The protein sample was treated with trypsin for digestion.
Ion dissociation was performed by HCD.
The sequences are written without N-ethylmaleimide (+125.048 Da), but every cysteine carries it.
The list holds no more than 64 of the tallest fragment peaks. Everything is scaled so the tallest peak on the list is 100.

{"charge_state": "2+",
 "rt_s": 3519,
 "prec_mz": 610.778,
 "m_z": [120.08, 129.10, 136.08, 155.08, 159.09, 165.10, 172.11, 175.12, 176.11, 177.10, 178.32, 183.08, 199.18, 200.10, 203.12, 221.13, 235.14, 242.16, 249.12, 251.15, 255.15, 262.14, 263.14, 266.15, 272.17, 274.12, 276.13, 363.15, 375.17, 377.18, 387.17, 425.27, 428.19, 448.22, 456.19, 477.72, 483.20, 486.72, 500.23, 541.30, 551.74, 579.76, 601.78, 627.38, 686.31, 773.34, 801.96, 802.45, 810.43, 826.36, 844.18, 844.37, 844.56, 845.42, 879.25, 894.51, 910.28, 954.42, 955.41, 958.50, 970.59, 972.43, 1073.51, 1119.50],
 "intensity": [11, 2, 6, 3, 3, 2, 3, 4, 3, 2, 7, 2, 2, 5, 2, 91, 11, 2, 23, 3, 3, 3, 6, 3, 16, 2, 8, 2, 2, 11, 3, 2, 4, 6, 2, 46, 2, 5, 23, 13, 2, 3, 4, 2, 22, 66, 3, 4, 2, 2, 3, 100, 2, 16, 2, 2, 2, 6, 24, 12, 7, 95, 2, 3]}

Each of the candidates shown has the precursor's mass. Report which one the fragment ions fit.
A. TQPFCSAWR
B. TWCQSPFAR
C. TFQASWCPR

C
Matched b and y ions: 2 for A, 2 for B and 13 for C.

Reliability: 99%
Fragment assignments: {"immonium F": 120.08, "immonium W": 159.09, "int. QA-28": 172.11, "y1": 175.12, "int. QA": 200.10, "a2": 221.13, "b2": 249.12, "y2-17": 255.15, "y2": 272.17, "int. SW": 274.12, "int. FQ": 276.13, "b3": 377.18, "y5(2+)": 387.17, "b4": 448.22, "y7-18(2+)": 477.72, "y3-17": 483.20, "y7(2+)": 486.72, "y3": 500.23, "y8-17(2+)": 551.74, "parent-18(2+)": 601.78, "y4": 686.31, "y5": 773.34, "y6-18": 826.36, "y6": 844.37, "y7-18": 954.42, "y7-17": 955.41, "y7": 972.43, "y8": 1119.50}